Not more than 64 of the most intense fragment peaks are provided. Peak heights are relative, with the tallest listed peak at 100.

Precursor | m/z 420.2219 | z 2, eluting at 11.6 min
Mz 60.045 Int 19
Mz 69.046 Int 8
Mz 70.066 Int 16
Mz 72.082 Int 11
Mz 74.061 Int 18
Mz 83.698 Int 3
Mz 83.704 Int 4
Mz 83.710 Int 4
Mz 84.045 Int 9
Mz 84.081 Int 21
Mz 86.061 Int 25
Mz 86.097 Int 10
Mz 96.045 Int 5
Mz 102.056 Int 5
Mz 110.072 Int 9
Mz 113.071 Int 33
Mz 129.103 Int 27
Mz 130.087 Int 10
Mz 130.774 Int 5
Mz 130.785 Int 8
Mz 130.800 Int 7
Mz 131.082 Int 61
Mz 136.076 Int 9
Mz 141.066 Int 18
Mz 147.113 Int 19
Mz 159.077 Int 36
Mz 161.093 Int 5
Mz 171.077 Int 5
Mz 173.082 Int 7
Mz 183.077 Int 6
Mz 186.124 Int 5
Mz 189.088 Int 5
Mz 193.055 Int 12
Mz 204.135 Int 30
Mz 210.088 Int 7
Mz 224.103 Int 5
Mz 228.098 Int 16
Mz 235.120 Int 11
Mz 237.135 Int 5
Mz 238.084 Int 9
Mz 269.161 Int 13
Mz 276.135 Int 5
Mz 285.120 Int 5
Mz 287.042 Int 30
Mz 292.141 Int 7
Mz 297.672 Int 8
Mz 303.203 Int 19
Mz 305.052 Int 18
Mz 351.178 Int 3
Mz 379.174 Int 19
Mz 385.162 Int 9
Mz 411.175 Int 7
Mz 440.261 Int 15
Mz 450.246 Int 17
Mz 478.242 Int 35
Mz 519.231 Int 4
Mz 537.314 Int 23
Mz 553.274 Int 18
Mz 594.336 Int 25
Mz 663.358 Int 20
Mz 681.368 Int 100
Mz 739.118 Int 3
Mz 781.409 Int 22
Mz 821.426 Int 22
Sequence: GTSGPHVGK
Confidence: 0.99
Alternatives: none found
Mods: none
Formula: C35H58N12O12
Calculated mass: 838.4297 Da
Precursor mass error: -0.6 ppm
Matched intensity: 62%
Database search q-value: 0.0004
Protein match: Enhancer of filamentation 1 (NEDD9, Q14511)
Position in protein: 144-152
Organism: Homo sapiens
Precursor neutral mass: 838.429 Da
Annotation: 147.113: y1+, 204.135: y2+, 303.203: y3+, 440.261: y4+, 537.314: y5+, 269.161: y5++, 594.336: y6+, 297.672: y6++, 681.368: y7+, 159.077: b2+, 129.103: y1-H2O+, 130.087: y1-NH3+, 186.124: y2-H2O+, 663.358: y7-H2O+, 141.066: b2-H2O+, 228.098: b3-H2O+, 285.120: b4-H2O+, 519.231: b6-H2O+, 131.082: a2+, 161.093: int(TS-CO), 171.077: int(TS-H2O), 189.088: int(TS), 235.120: int(PH), 237.135: int(HV), 292.141: int(GPH), 379.174: int(SGPH), 60.045: immonium S, 70.066: immonium P, 72.082: immonium V, 74.061: immonium T, 84.081: immonium K-NH3, 110.072: immonium H

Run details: The sample originates from Homo sapiens. Survey of the MHC class I immunopeptidome of primary high-grade serous ovarian cancer tumors to find tumor-specific antigens, including those from non-exonic and aberrantly expressed sequences. Each tumor was analysed separately, with some tumors injected twice; there are no treatment or control groups. The sample: material: ovarian tumor tissue; clinical group: high-grade serous ovarian carcinoma; extract: MHC class I immunoprecipitated peptides (W6/32). The experiment did not involve protease digestion of the sample. These spectra were measured on Q Exactive HF.